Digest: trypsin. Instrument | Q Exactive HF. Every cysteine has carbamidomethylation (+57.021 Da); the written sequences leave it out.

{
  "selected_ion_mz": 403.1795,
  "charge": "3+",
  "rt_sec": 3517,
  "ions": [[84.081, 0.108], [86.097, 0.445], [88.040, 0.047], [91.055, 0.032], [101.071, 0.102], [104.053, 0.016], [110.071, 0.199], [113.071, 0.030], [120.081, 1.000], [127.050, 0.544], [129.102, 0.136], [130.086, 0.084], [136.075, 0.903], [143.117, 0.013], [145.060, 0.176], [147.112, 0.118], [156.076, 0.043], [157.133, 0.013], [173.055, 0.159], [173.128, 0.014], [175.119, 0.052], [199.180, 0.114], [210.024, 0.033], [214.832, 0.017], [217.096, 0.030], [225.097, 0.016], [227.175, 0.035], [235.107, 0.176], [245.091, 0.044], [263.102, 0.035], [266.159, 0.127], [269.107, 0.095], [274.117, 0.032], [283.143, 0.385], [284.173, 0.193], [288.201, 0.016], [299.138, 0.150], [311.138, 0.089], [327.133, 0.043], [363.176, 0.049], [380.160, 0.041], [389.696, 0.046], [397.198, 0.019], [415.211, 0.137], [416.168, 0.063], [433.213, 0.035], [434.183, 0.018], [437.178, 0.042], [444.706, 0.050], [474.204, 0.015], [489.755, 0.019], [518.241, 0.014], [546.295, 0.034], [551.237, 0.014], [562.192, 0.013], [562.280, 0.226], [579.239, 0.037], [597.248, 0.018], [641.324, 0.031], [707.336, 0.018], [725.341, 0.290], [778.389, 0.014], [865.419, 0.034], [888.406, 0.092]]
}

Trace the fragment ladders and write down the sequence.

The neutral mass of the precursor (m/z 403.1795, 3+) is 1206.517 Da.

From the C-terminus, the y series, with water plus one proton (19.018) as its origin:
y1 147.112: +128.094 = K
y2 284.173: +137.061 = H
y3 415.211: +131.038 = M
y4 562.280: +147.069 = F
y5 725.341: +163.061 = Y
y6 888.406: +163.065 = Y
End of the y ladder to MH+: 319.12 = a stretch that the mass alone does not identify

These steps get as far as {319.12}YYFMHK, leaving the gaps open.

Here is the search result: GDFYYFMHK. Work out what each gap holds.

- GDF: calculated 319.117, observed 319.12
Its calculated mass is 1206.517 Da, and the precursor gives 1206.517.

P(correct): 0.99
Peak labels:
147.112	y1
284.173	y2
415.211	y3
562.280	y4
725.341	y5
363.176	y5++
888.406	y6
444.706	y6++
518.241	y7++
173.055	b2
129.102	y1-H2O
130.086	y1-NH3
266.159	y2-H2O
397.198	y3-H2O
145.060	a2
235.107	DF-CO internal
263.102	DF internal
269.107	MH internal
283.143	FY-CO internal
299.138	YY-CO internal
311.138	FY internal
327.133	YY internal
474.204	FYY internal
579.239	YFMH internal
84.081	Imm-K-NH3
88.040	Imm-D
104.053	Imm-M
110.071	Imm-H
120.081	Imm-F
136.075	Imm-Y